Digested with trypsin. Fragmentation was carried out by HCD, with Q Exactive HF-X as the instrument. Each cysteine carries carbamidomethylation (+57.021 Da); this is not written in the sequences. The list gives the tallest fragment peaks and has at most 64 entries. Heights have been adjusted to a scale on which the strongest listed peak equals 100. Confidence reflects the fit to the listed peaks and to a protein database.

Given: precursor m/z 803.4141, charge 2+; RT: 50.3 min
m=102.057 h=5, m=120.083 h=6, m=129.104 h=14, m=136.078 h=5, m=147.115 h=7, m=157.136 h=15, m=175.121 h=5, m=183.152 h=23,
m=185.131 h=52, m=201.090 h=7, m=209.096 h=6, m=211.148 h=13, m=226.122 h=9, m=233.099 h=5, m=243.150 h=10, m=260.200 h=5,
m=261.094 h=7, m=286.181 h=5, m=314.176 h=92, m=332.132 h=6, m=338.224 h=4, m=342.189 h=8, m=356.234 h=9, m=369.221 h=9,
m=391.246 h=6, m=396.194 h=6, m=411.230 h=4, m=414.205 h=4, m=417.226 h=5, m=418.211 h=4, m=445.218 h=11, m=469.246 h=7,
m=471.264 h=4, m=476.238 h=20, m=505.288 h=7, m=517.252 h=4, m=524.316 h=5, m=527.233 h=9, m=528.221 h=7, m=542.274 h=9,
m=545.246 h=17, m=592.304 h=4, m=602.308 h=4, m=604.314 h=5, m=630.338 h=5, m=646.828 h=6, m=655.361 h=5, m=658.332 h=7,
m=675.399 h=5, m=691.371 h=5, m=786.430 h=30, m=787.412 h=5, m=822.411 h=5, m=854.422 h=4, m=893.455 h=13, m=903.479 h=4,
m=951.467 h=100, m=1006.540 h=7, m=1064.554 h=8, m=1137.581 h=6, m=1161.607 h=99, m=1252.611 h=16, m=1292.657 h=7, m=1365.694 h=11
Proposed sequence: LAEMPIPSYSVGGER - 99%
Protein: Lipid II isoglutaminyl synthase (glutamine-hydrolyzing) subunit MurT (murT, A0A1D2LSK5)
Taxon: Brochothrix thermosphacta
Annotation:
m=102.057 h=5 "immonium E", m=120.083 h=6 "?", m=129.104 h=14 "?", m=136.078 h=5 "immonium Y", m=147.115 h=7 "?", m=157.136 h=15 "a2+", m=175.121 h=5 "y1+", m=183.152 h=23 "int. PI-CO",
m=185.131 h=52 "b2+", m=201.090 h=7 "int. AE", m=209.096 h=6 "?", m=211.148 h=13 "int. PI", m=226.122 h=9 "?", m=233.099 h=5 "int. EM-CO", m=243.150 h=10 "?", m=260.200 h=5 "?",
m=261.094 h=7 "int. EM", m=286.181 h=5 "a3+", m=314.176 h=92 "b3+", m=332.132 h=6 "int. AEM", m=338.224 h=4 "?", m=342.189 h=8 "int. MPI", m=356.234 h=9 "?", m=369.221 h=9 "?",
m=391.246 h=6 "?", m=396.194 h=6 "?", m=411.230 h=4 "?", m=414.205 h=4 "?", m=417.226 h=5 "a4+", m=418.211 h=4 "y4+", m=445.218 h=11 "b4+", m=469.246 h=7 "?",
m=471.264 h=4 "?", m=476.238 h=20 "y9++", m=505.288 h=7 "?", m=517.252 h=4 "?", m=524.316 h=5 "?", m=527.233 h=9 "?", m=528.221 h=7 "?", m=542.274 h=9 "b5+",
m=545.246 h=17 "?", m=592.304 h=4 "?", m=602.308 h=4 "?", m=604.314 h=5 "y6+", m=630.338 h=5 "?", m=646.828 h=6 "y12++", m=655.361 h=5 "b6+", m=658.332 h=7 "?",
m=675.399 h=5 "?", m=691.371 h=5 "?", m=786.430 h=30 "?", m=787.412 h=5 "?", m=822.411 h=5 "?", m=854.422 h=4 "y8+", m=893.455 h=13 "?", m=903.479 h=4 "?",
m=951.467 h=100 "y9+", m=1006.540 h=7 "?", m=1064.554 h=8 "y10+", m=1137.581 h=6 "?", m=1161.607 h=99 "y11+", m=1252.611 h=16 "?", m=1292.657 h=7 "y12+", m=1365.694 h=11 "?"